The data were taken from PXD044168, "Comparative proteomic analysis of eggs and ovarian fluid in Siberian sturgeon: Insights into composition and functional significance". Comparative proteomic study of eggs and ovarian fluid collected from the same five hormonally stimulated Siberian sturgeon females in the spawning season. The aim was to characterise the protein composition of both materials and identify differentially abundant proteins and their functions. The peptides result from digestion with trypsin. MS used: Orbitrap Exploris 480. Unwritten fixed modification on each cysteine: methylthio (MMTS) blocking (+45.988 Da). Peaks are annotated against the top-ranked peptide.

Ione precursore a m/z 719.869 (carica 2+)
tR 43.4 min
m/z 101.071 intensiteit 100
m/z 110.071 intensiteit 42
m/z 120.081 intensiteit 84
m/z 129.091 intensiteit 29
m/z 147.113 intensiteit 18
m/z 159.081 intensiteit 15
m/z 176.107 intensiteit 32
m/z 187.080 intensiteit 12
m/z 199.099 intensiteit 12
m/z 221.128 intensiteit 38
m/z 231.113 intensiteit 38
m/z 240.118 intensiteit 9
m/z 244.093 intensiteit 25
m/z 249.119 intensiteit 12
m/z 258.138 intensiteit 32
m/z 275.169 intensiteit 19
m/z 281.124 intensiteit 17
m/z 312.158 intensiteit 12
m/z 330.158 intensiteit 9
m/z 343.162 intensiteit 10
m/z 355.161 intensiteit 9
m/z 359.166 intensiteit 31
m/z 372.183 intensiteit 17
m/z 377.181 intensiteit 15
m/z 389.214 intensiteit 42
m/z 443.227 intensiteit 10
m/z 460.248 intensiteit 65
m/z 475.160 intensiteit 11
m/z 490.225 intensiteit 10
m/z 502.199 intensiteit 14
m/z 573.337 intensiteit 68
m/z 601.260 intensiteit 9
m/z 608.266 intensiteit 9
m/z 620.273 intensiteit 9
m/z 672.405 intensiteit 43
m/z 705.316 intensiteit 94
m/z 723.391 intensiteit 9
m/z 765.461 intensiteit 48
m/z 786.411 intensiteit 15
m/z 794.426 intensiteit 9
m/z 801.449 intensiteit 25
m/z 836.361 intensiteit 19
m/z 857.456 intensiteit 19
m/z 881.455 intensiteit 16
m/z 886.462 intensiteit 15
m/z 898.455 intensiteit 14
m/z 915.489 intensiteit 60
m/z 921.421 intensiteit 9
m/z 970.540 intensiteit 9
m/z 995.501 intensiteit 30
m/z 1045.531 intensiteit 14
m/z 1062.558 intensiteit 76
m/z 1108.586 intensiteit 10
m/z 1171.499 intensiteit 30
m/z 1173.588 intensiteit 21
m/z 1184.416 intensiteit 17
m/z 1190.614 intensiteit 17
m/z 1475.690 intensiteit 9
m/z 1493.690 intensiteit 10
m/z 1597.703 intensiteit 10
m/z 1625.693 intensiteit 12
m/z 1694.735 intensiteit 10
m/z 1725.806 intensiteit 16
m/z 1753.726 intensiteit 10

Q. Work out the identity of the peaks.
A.
101.071  Imm-Q
120.081  Imm-F
147.113  y1
221.128  a2
231.113  b2-H2O
244.093  int NE
249.119  b2
275.169  y2
343.162  int NEV
359.166  b3-H2O
372.183  y3-NH3
377.181  b3
389.214  y3
443.227  y4-NH3
460.248  y4
573.337  y5
620.273  b5-H2O
672.405  y6
801.449  y7
898.455  y8-NH3
915.489  y8
1045.531  y9-NH3
1062.558  y9
1173.588  y10-NH3
1190.614  y10

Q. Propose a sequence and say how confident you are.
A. {"FTQFNEVLANQK": "confident, 99%"}

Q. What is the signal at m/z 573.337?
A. m/z: 573.337 | Ion: y5 | Description: the last 5 residues (LANQK), charge 1+

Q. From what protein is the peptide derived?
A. Glutathione S-transferase omega (EOD39_10837, A0A444TWS7, Acipenser ruthenus), residues 153 to 164.